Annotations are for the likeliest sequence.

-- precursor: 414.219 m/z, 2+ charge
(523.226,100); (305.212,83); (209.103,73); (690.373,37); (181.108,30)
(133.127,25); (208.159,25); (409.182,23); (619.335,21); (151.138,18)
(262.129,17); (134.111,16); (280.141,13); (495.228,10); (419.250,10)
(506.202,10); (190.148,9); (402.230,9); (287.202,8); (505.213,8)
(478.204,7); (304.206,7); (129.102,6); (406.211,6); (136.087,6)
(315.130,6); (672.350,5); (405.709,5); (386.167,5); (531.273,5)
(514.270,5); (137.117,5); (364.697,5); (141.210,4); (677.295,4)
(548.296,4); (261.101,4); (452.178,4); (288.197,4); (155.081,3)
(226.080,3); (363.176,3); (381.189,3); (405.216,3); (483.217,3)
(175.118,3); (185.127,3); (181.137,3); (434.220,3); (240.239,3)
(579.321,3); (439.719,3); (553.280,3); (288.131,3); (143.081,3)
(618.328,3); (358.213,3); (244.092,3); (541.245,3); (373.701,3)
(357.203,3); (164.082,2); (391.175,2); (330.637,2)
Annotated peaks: 151.138 (y1) | 208.159 (y2) | 305.212 (y3) | 419.250 (y4) | 548.296 (y5) | 619.335 (y6) | 690.373 (y7) | 209.103 (b2) | 280.141 (b3) | 409.182 (b4) | 523.226 (b5) | 677.295 (b7) | 133.127 (y1-18) | 134.111 (y1-17) | 190.148 (y2-18) | 287.202 (y3-18) | 402.230 (y4-17) | 531.273 (y5-17) | 262.129 (b3-18) | 391.175 (b4-18) | 505.213 (b5-18) | 506.202 (b5-17) | 330.637 (b7-17^2) | 181.108 (a2) | 381.189 (a4) | 495.228 (a5) | 405.216 (prec-18^2) | 405.709 (prec-17^2) | 143.081 (internal AA) | 155.081 (internal PG) | 226.080 (internal EN-18) | 244.092 (internal EN) | 315.130 (internal AEN) | 386.167 (internal AAEN)
Assignment: HAAENPGK(+4) - almost certain, 99%
Elemental formula: C34H50[2H]4N12O12
Intensity explained: 84%
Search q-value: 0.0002
Protein match: Heterogeneous nuclear ribonucleoprotein U (HNRNPU, Q00839)
Position in protein: 517-524

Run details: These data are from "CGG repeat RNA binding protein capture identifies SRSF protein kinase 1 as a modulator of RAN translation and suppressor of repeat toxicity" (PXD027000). The biological source of the sample is Homo sapiens. Sample details: strain: HEK293T; material: cells; extract: FLAG pull-down of PP7-tagged RNA. The digest was prepared with trypsin. How were the spectra acquired? On Orbitrap Fusion, using HCD.